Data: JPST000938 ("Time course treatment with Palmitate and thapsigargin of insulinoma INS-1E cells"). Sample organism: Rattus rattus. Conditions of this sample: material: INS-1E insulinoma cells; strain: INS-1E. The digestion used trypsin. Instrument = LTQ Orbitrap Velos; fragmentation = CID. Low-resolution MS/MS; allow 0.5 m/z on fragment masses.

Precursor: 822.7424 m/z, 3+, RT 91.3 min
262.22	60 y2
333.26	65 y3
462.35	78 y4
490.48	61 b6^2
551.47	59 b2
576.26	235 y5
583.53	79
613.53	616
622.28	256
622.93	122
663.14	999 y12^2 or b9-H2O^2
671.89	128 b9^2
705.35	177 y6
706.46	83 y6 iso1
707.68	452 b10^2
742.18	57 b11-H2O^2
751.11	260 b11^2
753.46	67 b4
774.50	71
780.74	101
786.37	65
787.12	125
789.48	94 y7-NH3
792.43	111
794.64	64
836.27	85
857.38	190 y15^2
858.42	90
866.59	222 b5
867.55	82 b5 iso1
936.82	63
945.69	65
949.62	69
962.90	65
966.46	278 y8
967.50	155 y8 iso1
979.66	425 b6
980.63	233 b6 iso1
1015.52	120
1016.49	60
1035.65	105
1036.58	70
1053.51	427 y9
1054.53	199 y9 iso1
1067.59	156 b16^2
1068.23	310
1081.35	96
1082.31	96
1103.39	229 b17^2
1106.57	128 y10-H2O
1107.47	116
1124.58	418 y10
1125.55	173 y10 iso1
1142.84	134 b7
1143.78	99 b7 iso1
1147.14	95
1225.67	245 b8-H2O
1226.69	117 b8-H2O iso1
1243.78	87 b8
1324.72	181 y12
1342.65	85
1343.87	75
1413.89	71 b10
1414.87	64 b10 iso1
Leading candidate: (itraq8)-VFSDIIYTVASC(cam)TENEASR, probability 0.99
Matched intensity: 69% | Cleavages seen: 14 of 18 | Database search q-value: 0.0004 | From protein: THO complex subunit 2 (Thoc2, A0A0G2K8V3) | Location: 1020-1038 | Measured neutral mass: 2465.205 Da | Order taken from the database: V1-F2, S3-D4, C12-T13, S18-R19